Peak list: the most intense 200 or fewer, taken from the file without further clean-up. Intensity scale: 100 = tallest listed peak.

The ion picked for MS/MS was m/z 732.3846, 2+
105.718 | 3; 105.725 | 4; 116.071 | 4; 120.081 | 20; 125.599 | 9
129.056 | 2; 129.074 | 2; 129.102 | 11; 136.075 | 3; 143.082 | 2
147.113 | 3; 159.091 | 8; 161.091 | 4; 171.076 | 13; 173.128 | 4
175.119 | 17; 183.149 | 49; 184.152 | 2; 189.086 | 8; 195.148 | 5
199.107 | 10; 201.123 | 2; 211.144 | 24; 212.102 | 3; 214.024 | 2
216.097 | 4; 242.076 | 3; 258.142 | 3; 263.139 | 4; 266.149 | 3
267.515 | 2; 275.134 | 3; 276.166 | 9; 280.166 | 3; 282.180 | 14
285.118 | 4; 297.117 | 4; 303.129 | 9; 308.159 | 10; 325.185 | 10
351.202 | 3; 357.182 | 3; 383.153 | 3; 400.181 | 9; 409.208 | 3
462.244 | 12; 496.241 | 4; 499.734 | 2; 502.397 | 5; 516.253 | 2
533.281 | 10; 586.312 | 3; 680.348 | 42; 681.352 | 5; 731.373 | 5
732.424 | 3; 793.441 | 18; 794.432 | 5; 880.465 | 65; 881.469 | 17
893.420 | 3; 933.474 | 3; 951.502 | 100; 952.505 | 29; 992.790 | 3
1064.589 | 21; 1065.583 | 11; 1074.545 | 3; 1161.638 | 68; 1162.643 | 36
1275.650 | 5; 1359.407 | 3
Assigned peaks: 120.081 imm(F) | 159.091 imm(W) | 161.091 a2 | 171.076 b2-H2O | 173.128 internal-SI-CO | 175.119 y1 | 183.149 internal-PI-CO | 184.152 internal-PI-CO iso1 | 189.086 b2 | 201.123 internal-SI | 211.144 internal-PI | 212.102 internal-NP | 216.097 internal-TN | 275.134 a3 | 276.166 y2 | 282.180 internal-PIA | 285.118 b3-H2O | 303.129 b3 | 325.185 internal-NPI | 383.153 b4-NH3 | 400.181 b4 | 462.244 y3 | 496.241 b5-NH3 | 516.253 y4-NH3 | 533.281 y4 | 680.348 y5 | 681.352 y5 iso1 | 793.441 y6 | 880.465 y7 | 881.469 y7 iso1 | 951.502 y8 | 952.505 y8 iso1 | 1064.589 y9 | 1065.583 y9 iso1 | 1161.638 y10 | 1162.643 y10 iso1
Proposed sequence: STNPIASIFAWTR
Conf.: 0.99
Modified residues: none; Molecular formula: C67H102N18O19; Monoisotopic mass: 1462.7569 Da; Mass error: -1.5 ppm; Precursor neutral mass: 1462.755 Da; Termini: one end was not made by the enzyme

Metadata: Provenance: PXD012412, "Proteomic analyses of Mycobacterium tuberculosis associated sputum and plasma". Organisms in this study: Mycobacterium tuberculosis and Homo sapiens. Sample details: extract: FASP tryptic digest. Proteins were proteolysed with trypsin. Peptides were fragmented with HCD and the spectra were recorded on Q Exactive.